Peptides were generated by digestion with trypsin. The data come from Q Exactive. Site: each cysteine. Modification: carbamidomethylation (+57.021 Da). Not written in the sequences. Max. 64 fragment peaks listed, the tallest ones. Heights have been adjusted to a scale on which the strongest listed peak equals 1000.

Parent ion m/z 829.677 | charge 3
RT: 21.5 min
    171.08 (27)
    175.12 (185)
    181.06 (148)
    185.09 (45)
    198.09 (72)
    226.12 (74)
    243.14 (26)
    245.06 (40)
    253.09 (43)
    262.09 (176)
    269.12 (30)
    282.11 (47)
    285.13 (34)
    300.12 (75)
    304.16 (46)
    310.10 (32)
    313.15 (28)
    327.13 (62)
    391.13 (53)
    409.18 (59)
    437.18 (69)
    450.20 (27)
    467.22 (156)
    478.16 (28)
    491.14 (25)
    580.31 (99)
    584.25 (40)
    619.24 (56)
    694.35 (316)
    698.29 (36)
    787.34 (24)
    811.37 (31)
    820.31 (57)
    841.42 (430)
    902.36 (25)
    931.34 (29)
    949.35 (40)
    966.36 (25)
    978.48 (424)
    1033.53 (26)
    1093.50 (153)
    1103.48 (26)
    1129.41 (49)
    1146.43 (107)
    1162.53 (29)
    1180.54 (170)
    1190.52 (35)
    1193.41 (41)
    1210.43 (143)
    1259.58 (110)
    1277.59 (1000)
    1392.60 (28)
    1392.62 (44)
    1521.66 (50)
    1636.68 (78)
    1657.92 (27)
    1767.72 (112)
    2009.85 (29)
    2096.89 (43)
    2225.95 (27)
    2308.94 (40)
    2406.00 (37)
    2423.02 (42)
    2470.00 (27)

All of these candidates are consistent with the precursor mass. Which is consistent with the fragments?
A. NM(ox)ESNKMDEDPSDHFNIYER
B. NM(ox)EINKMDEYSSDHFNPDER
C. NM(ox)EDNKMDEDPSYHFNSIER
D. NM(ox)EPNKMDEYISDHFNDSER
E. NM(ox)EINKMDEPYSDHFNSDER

Pick A, NM(ox)ESNKMDEDPSDHFNIYER. b and y ions matched in the spectrum: 22 for A, 6 for B, 6 for C, 6 for D and 6 for E.

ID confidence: 0.99
Identified fragments: 175.12 -> y(1); 185.09 -> internal-PS; 198.09 -> b(2)-CH4SO; 243.14 -> internal-NK; 245.06 -> b(2)-NH3; 253.09 -> internal-DH; 262.09 -> b(2); 282.11 -> internal-DPS-H2O; 285.13 -> internal-HF; 300.12 -> internal-DPS; 304.16 -> y(2); 327.13 -> b(3)-CH4SO; 391.13 -> b(3); 437.18 -> internal-PSDH; 450.20 -> y(3)-NH3; 467.22 -> y(3); 478.16 -> b(4); 491.14 -> internal-MDED; 580.31 -> y(4); 584.25 -> internal-PSDHF; 694.35 -> y(5); 698.29 -> internal-PSDHFN; 787.34 -> b(7)-CH4SO; 841.42 -> y(6); 902.36 -> b(8)-CH4SO; 966.36 -> b(8); 978.48 -> y(7); 1093.50 -> y(8); 1146.43 -> b(10)-CH4SO; 1162.53 -> y(9)-H2O; 1180.54 -> y(9); 1193.41 -> b(10)-NH3; 1210.43 -> b(10); 1259.58 -> y(10)-H2O; 1277.59 -> y(10); 1392.62 -> y(11); 1521.66 -> y(12); 1636.68 -> y(13); 1767.72 -> y(14); 2009.85 -> y(16); 2096.89 -> y(17); 2225.95 -> y(18)